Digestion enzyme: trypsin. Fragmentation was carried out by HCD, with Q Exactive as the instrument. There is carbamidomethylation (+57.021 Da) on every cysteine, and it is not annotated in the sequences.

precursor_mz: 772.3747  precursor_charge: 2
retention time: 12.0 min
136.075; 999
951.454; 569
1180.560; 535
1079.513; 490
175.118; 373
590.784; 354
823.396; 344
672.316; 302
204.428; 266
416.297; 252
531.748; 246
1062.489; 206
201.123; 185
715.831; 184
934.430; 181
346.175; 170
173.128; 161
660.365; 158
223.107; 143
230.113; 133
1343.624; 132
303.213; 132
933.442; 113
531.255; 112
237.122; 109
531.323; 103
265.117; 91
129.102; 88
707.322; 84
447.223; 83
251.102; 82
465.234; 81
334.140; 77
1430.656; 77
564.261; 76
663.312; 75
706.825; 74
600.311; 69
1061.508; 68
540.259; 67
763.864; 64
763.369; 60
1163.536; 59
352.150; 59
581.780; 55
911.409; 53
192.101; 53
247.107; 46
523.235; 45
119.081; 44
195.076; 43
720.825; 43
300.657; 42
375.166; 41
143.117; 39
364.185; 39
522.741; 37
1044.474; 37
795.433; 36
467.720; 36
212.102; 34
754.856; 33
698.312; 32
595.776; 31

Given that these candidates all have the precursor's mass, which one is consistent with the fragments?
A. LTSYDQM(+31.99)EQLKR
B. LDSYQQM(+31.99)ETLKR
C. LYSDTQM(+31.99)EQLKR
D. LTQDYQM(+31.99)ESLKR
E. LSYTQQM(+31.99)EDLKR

The peptide is LSYTQQM(+31.99)EDLKR (E).

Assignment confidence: 90%
Fragment annotation: 175.118 is y1; 303.213 is y2; 416.297 is y3; 531.323 is y4; 660.365 is y5; 823.396 is y6; 951.454 is y7; 1079.513 is y8; 540.259 is y8++; 1180.560 is y9; 590.784 is y9++; 1343.624 is y10; 672.316 is y10++; 1430.656 is y11; 715.831 is y11++; 201.123 is b2; 364.185 is b3; 465.234 is b4; 933.442 is y7-H2O; 934.430 is y7-NH3; 467.720 is y7-NH3++; 1061.508 is y8-H2O; 1062.489 is y8-NH3; 531.255 is y8-H2O++; 531.748 is y8-NH3++; 1163.536 is y9-NH3; 581.780 is y9-H2O++; 663.312 is y10-H2O++; 706.825 is y11-H2O++; 707.322 is y11-NH3++; 346.175 is b3-H2O; 447.223 is b4-H2O; 173.128 is a2; 763.369 is precursor-H2O++; 763.864 is precursor-NH3++; 212.102 is internal-TQ-H2O; 223.107 is internal-SY-CO; 230.113 is internal-TQ; 237.122 is internal-YT-CO; 247.107 is internal-YT-H2O; 251.102 is internal-SY; 265.117 is internal-YT; 334.140 is internal-SYT-H2O; 352.150 is internal-SYT; 136.075 is Imm-Y